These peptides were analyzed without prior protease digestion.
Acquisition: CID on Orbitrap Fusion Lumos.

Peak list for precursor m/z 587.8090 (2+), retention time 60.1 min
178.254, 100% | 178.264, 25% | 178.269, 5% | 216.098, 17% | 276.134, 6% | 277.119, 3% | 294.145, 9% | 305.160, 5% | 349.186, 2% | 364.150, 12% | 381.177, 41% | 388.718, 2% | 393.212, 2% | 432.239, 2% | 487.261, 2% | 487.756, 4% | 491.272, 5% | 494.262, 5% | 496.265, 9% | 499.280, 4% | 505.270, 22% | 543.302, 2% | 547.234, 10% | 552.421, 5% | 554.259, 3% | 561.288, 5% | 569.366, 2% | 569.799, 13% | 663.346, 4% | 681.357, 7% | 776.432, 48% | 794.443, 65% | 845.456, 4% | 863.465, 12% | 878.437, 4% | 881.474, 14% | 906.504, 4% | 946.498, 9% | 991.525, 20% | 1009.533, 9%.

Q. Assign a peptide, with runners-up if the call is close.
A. EVTTHILSQF
Est. probability: 99%
Other possibilities: none

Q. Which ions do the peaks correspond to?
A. y2 +QF = 294.15; y3 +S = 381.18; y4 +L = 494.26; y7 +THI = 845.46; y8 +T = 946.50; b6 = 681.36; b7 +L = 794.44; b8 +S = 881.47; b9 +Q = 1009.53; b9++ = 505.27; y2-H2O = 276.13; y2-NH3 = 277.12; y3-NH3 = 364.15; b6-H2O = 663.35; b7-H2O = 776.43; b7-H2O++ = 388.72; b8-H2O = 863.47; b8-H2O++ = 432.24; b9-H2O = 991.53; b9-H2O++ = 496.27; int(SQ) = 216.10

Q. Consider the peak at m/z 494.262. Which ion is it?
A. What appears at m/z 494.262 is y4, namely the last 4 residues (LSQF), charge 1+.

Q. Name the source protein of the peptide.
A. Zinc finger SWIM domain-containing protein 1 (ZSWIM1, Q9BR11), residues 259 to 268.

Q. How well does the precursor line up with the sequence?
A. Calculated m/z 587.8088 implies an error of +0.4 ppm.

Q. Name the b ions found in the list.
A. b6, b7, b8 and b9.